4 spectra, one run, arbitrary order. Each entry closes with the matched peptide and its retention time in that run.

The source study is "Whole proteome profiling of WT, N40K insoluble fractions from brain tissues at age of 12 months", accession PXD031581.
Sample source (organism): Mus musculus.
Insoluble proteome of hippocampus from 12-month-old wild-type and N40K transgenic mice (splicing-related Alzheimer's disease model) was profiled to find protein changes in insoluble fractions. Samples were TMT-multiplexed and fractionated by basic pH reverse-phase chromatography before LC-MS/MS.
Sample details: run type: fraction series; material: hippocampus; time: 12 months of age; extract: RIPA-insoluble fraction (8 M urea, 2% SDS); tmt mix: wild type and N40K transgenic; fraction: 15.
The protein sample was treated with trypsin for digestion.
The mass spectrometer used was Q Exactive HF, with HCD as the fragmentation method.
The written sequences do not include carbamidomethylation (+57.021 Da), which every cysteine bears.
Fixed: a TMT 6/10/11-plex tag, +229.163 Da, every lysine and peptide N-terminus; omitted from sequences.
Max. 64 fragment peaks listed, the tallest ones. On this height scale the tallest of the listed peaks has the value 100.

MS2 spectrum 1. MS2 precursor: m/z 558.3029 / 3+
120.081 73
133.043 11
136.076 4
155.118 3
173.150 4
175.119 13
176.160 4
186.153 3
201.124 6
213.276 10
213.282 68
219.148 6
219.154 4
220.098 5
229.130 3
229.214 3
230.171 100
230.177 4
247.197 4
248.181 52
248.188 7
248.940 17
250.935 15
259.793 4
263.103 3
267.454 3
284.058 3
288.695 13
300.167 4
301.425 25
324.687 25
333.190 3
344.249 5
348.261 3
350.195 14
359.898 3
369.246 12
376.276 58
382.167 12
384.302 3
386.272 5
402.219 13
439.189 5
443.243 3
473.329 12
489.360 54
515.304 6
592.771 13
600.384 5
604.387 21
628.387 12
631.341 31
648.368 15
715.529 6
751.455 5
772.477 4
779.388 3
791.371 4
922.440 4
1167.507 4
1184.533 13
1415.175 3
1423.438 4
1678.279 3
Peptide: RFDCNFDLK
Certainty: 0.99
Ions assigned: 230.17 [whole tag], 120.08 [Imm-F], 376.28 [y1], 489.36 [y2], 631.34 [b3-NH3], 324.69 [b3 2+], 604.39 [y3], 648.37 [b3], 592.77 [b7 2+], 1184.53 [b7], 133.04 [Imm-C(cam)], 751.46 [y4], 386.27 [b1], 1167.51 [b7-NH3], 791.37 [b4-NH3], 922.44 [b5]
tR = 61.1 min

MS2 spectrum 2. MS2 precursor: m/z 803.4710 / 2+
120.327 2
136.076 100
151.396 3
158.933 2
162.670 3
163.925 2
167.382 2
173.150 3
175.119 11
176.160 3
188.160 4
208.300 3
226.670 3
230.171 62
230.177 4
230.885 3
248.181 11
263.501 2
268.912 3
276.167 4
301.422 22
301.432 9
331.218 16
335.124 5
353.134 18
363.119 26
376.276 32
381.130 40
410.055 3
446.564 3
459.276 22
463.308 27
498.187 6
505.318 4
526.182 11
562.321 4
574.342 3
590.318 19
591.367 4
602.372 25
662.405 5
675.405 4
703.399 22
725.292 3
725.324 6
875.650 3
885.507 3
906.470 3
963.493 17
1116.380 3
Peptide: TQMLVTTPEK
Certainty: 0.99
Ions assigned: 230.17 [whole tag], 376.28 [y1], 602.37 [y3], 459.28 [b2], 703.40 [b4], 590.32 [b3], 331.22 [b1], 562.32 [a3], 675.41 [a4], 505.32 [y2], 885.51 [b6-H2O]
tR = 56.6 min

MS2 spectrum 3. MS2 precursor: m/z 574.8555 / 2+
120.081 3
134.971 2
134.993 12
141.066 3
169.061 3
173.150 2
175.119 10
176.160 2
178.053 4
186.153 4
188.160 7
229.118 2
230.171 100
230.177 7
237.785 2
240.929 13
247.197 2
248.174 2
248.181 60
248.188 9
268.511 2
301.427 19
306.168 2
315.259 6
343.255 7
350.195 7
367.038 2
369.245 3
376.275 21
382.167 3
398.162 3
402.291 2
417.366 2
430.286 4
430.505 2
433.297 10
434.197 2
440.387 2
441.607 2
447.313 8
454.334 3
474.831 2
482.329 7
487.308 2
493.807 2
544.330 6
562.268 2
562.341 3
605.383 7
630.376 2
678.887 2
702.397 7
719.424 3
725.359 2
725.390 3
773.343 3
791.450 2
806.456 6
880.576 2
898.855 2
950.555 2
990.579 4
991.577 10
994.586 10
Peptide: LSNGTAK
Certainty: 0.95
Ions assigned: 230.17 [whole tag], 376.28 [y1], 447.31 [y2], 343.26 [b1], 605.38 [y4], 702.40 [b5], 544.33 [b3], 315.26 [a1], 806.46 [y6], 430.29 [b2], 719.42 [y5], 402.29 [a2]
tR = 24.0 min

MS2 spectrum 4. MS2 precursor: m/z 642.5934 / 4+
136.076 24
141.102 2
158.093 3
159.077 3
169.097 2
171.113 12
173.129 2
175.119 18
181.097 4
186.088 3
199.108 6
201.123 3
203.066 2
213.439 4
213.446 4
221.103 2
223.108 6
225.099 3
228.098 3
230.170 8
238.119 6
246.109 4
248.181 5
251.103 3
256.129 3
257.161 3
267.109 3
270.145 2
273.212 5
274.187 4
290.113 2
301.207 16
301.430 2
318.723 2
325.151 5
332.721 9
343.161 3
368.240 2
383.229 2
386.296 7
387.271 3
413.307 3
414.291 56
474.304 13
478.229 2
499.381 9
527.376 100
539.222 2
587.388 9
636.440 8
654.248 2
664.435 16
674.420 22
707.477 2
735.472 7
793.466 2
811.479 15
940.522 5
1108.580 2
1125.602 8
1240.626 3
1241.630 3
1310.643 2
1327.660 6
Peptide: ALLHAPTGSYSDGQEHSISLVR
Certainty: 0.99
Ions assigned: 527.38 [b3], 414.29 [b2], 136.08 [Imm-Y], 674.42 [y6], 175.12 [y1], 301.21 [b1], 664.44 [b4], 811.48 [y7], 474.30 [y4], 171.11 [internal-PT-CO], 499.38 [a3], 587.39 [y5], 332.72 [b4 2+], 230.17 [whole tag], 636.44 [a4], 1125.60 [y10], 735.47 [b5], 386.30 [a2], 223.11 [internal-SY-CO], 199.11 [internal-PT], 238.12 [internal-PTG-H2O], 1327.66 [y12], 940.52 [y8], 273.21 [a1], 246.11 [internal-TGS], 274.19 [y2], 181.10 [internal-PT-H2O], 228.10 [internal-TGS-H2O], 159.08 [internal-TG], 251.10 [internal-SY], 343.16 [internal-PTGS], 256.13 [internal-PTG], 387.27 [y3], 257.16 [y2-NH3], 186.09 [internal-GQ], 1241.63 [y11 isotope], 225.10 [internal-HS], 1240.63 [y11], 158.09 [y1-NH3], 201.12 [internal-SI], 267.11 [internal-EH], 141.10 [internal-AP-CO], 169.10 [internal-AP], 1108.58 [y10-NH3], 707.48 [a5], 203.07 [internal-SD], 270.15 [internal-APT], 368.24 [b5 2+], 793.47 [y7-H2O], 1310.64 [y12-NH3], 173.13 [internal-SI-CO]
tR = 62.5 min